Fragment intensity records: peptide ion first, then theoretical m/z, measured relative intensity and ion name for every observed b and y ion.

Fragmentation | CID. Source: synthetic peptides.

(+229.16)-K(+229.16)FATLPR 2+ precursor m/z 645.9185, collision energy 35
pico m/z 272.172, int. 21 "y2"
pico m/z 385.256, int. 9 "y3"
pico m/z 453.794, int. 60 "b4²⁺"
pico m/z 486.303, int. 9 "y4"
pico m/z 510.336, int. 100 "b5²⁺"
pico m/z 557.341, int. 15 "y5"
pico m/z 558.863, int. 24 "b6²⁺"
pico m/z 587.428, int. 34 "b1"
pico m/z 704.409, int. 31 "y6"
pico m/z 734.497, int. 11 "b2"
pico m/z 805.534, int. 11 "b3"
pico m/z 906.581, int. 26 "b4"
pico m/z 1019.665, int. 58 "b5"
pico m/z 1116.718, int. 21 "b6"

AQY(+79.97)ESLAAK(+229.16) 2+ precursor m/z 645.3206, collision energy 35
pico m/z 200.103, int. 2 "b2"
pico m/z 359.737, int. 2 "y5²⁺"
pico m/z 376.276, int. 80 "y1"
pico m/z 443.133, int. 11 "b3"
pico m/z 447.313, int. 100 "y2"
pico m/z 518.350, int. 93 "y3"
pico m/z 545.773, int. 5 "y7²⁺"
pico m/z 572.175, int. 19 "b4"
pico m/z 609.802, int. 8 "y8²⁺"
pico m/z 631.434, int. 20 "y4"
pico m/z 659.207, int. 6 "b5"
pico m/z 718.466, int. 26 "y5"
pico m/z 772.291, int. 29 "b6"
pico m/z 843.328, int. 42 "b7"
pico m/z 847.509, int. 13 "y6"
pico m/z 914.366, int. 42 "b8"
pico m/z 1090.538, int. 18 "y7"

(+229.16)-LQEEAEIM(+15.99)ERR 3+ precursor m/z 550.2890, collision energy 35
pico m/z 166.114, int. 67 "y2²⁺"
pico m/z 360.695, int. 67 "y5²⁺"
pico m/z 460.263, int. 67 "y3"
pico m/z 525.256, int. 33 "y8²⁺"
pico m/z 600.355, int. 33 "b3"
pico m/z 729.398, int. 100 "b4"
pico m/z 737.874, int. 67 "b10²⁺"
pico m/z 929.478, int. 67 "b6"
pico m/z 1318.640, int. 33 "b9"

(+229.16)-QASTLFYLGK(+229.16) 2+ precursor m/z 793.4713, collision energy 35
pico m/z 358.229, int. 56 "b1"
pico m/z 376.276, int. 26 "y1"
pico m/z 428.760, int. 3 "y5²⁺"
pico m/z 429.266, int. 36 "b2"
pico m/z 433.297, int. 82 "y2"
pico m/z 516.298, int. 32 "b3"
pico m/z 546.381, int. 68 "y3"
pico m/z 617.346, int. 45 "b4"
pico m/z 709.445, int. 93 "y4"
pico m/z 730.430, int. 78 "b5"
pico m/z 856.513, int. 100 "y5"
pico m/z 877.498, int. 85 "b6"
pico m/z 969.597, int. 41 "y6"
pico m/z 1040.561, int. 67 "b7"
pico m/z 1070.645, int. 37 "y7"
pico m/z 1153.646, int. 53 "b8"
pico m/z 1157.677, int. 59 "y8"
pico m/z 1210.667, int. 20 "b9"
pico m/z 1228.714, int. 79 "y9"

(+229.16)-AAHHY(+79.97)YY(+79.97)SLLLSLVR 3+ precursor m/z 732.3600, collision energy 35
pico m/z 274.187, int. 2 "y2"
pico m/z 301.207, int. 11 "b1"
pico m/z 323.685, int. 23 "b4²⁺"
pico m/z 372.244, int. 16 "b2"
pico m/z 387.271, int. 6 "y3"
pico m/z 407.281, int. 2 "y7²⁺"
pico m/z 445.200, int. 39 "b5²⁺"
pico m/z 450.797, int. 1 "y8²⁺"
pico m/z 474.303, int. 29 "y4"
pico m/z 509.303, int. 47 "b3"
pico m/z 526.731, int. 22 "b6²⁺"
pico m/z 572.312, int. 2 "y9²⁺"
pico m/z 587.388, int. 39 "y5"
pico m/z 646.362, int. 25 "b4"
pico m/z 648.246, int. 39 "b7²⁺"
pico m/z 653.844, int. 15 "y10²⁺"
pico m/z 691.762, int. 28 "b8²⁺"
pico m/z 700.472, int. 100 "y6"
pico m/z 748.304, int. 20 "b9²⁺"
pico m/z 775.359, int. 5 "y11²⁺"
pico m/z 804.846, int. 16 "b10²⁺"
pico m/z 813.556, int. 15 "y7"
pico m/z 843.888, int. 56 "y12²⁺"
pico m/z 861.388, int. 13 "b11²⁺"
pico m/z 889.392, int. 11 "b5"
pico m/z 900.588, int. 24 "y8"
pico m/z 904.904, int. 6 "b12²⁺"
pico m/z 912.418, int. 3 "y13²⁺"
pico m/z 947.936, int. 3 "y14²⁺"
pico m/z 961.446, int. 7 "b13²⁺"
pico m/z 1010.980, int. 9 "b14²⁺"
pico m/z 1052.455, int. 1 "b6"
pico m/z 1143.617, int. 14 "y9"
pico m/z 1306.681, int. 32 "y10"
pico m/z 1549.710, int. 6 "y11"

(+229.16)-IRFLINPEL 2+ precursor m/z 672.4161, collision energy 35
pico m/z 358.197, int. 12 "y3"
pico m/z 380.258, int. 2 "b4²⁺"
pico m/z 436.800, int. 5 "b5²⁺"
pico m/z 472.240, int. 4 "y4"
pico m/z 493.821, int. 16 "b6²⁺"
pico m/z 499.355, int. 2 "b2"
pico m/z 542.347, int. 14 "b7²⁺"
pico m/z 606.869, int. 100 "b8²⁺"
pico m/z 646.424, int. 1 "b3"
pico m/z 759.508, int. 4 "b4"
pico m/z 845.477, int. 2 "y7"
pico m/z 872.592, int. 14 "b5"
pico m/z 986.635, int. 35 "b6"
pico m/z 1001.578, int. 2 "y8"

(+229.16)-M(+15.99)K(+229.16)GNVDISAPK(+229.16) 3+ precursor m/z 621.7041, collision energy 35
pico m/z 473.328, int. 89 "y2"
pico m/z 502.802, int. 11 "b5²⁺"
pico m/z 544.366, int. 22 "y3"
pico m/z 560.315, int. 100 "b6²⁺"
pico m/z 631.398, int. 33 "y4"
pico m/z 660.373, int. 33 "b8²⁺"
pico m/z 695.892, int. 44 "b9²⁺"
pico m/z 744.482, int. 78 "y5"
pico m/z 859.509, int. 11 "y6"

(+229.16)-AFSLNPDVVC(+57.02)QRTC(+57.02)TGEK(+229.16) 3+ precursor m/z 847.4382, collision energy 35
pico m/z 301.207, int. 7 "b1"
pico m/z 376.276, int. 17 "y1"
pico m/z 448.276, int. 7 "b2"
pico m/z 535.308, int. 7 "b3"
pico m/z 562.340, int. 7 "y3"
pico m/z 648.392, int. 10 "b4"
pico m/z 663.387, int. 7 "y4"
pico m/z 684.832, int. 3 "y9²⁺"
pico m/z 734.366, int. 10 "y10²⁺"
pico m/z 762.435, int. 30 "b5"
pico m/z 783.900, int. 100 "y11²⁺"
pico m/z 808.924, int. 7 "b12²⁺"
pico m/z 823.418, int. 7 "y5"
pico m/z 859.488, int. 7 "b6"
pico m/z 889.940, int. 30 "y13²⁺"
pico m/z 924.466, int. 7 "y6"
pico m/z 939.464, int. 3 "b14²⁺"
pico m/z 946.961, int. 13 "y14²⁺"
pico m/z 974.514, int. 33 "b7"
pico m/z 1003.503, int. 10 "y15²⁺"
pico m/z 1047.020, int. 10 "y16²⁺"
pico m/z 1073.583, int. 7 "b8"
pico m/z 1083.020, int. 17 "b17²⁺"
pico m/z 1120.554, int. 27 "y17²⁺"
pico m/z 1172.651, int. 7 "b9"

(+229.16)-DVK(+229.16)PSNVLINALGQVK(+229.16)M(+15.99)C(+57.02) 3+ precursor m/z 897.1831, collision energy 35
pico m/z 345.197, int. 3 "b1"
pico m/z 401.265, int. 2 "b3²⁺"
pico m/z 444.266, int. 1 "b2"
pico m/z 484.249, int. 1 "y6²⁺"
pico m/z 540.791, int. 2 "y7²⁺"
pico m/z 550.329, int. 11 "b6²⁺"
pico m/z 599.863, int. 21 "b7²⁺"
pico m/z 633.331, int. 1 "y9²⁺"
pico m/z 656.405, int. 39 "b8²⁺"
pico m/z 683.342, int. 19 "y3"
pico m/z 712.948, int. 34 "b9²⁺"
pico m/z 769.969, int. 62 "b10²⁺"
pico m/z 782.410, int. 12 "y4"
pico m/z 801.523, int. 6 "b3"
pico m/z 805.488, int. 100 "b11²⁺"
pico m/z 852.971, int. 7 "y13²⁺"
pico m/z 862.030, int. 67 "b12²⁺"
pico m/z 910.469, int. 4 "y5"
pico m/z 954.570, int. 31 "b14²⁺"
pico m/z 967.490, int. 39 "y6"
pico m/z 1004.104, int. 30 "b15²⁺"
pico m/z 1080.574, int. 15 "y7"
pico m/z 1099.651, int. 1 "b6"
pico m/z 1151.611, int. 6 "y8"
pico m/z 1173.176, int. 3 "y17²⁺"
pico m/z 1182.733, int. 12 "b16²⁺"
pico m/z 1198.720, int. 3 "b7"
pico m/z 1256.250, int. 1 "b17²⁺"
pico m/z 1265.654, int. 12 "y9"
pico m/z 1311.804, int. 4 "b8"
pico m/z 1378.738, int. 4 "y10"
pico m/z 1424.888, int. 5 "b9"
pico m/z 1491.823, int. 2 "y11"
pico m/z 1538.931, int. 1 "b10"
pico m/z 1609.968, int. 2 "b11"

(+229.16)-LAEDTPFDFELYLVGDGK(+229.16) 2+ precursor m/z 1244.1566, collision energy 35
pico m/z 376.276, int. 1 "y1"
pico m/z 414.291, int. 7 "b2"
pico m/z 433.297, int. 54 "y2"
pico m/z 543.334, int. 15 "b3"
pico m/z 548.324, int. 5 "y3"
pico m/z 605.346, int. 33 "y4"
pico m/z 658.361, int. 100 "b4"
pico m/z 704.414, int. 19 "y5"
pico m/z 742.895, int. 1 "y11²⁺"
pico m/z 759.409, int. 32 "b5"
pico m/z 816.430, int. 1 "y12²⁺"
pico m/z 817.498, int. 23 "y6"
pico m/z 856.461, int. 2 "b6"
pico m/z 980.561, int. 25 "y7"
pico m/z 1003.530, int. 8 "b7"
pico m/z 1093.646, int. 22 "y8"
pico m/z 1118.557, int. 93 "b8"
pico m/z 1222.688, int. 7 "y9"
pico m/z 1265.625, int. 10 "b9"
pico m/z 1369.756, int. 78 "y10"
pico m/z 1394.668, int. 24 "b10"
pico m/z 1484.783, int. 9 "y11"
pico m/z 1507.752, int. 20 "b11"
pico m/z 1631.852, int. 4 "y12"
pico m/z 1670.815, int. 22 "b12"
pico m/z 1728.905, int. 38 "y13"
pico m/z 1783.899, int. 17 "b13"
pico m/z 1829.952, int. 37 "y14"
pico m/z 1882.968, int. 19 "b14"
pico m/z 1939.989, int. 2 "b15"
pico m/z 1944.979, int. 6 "y15"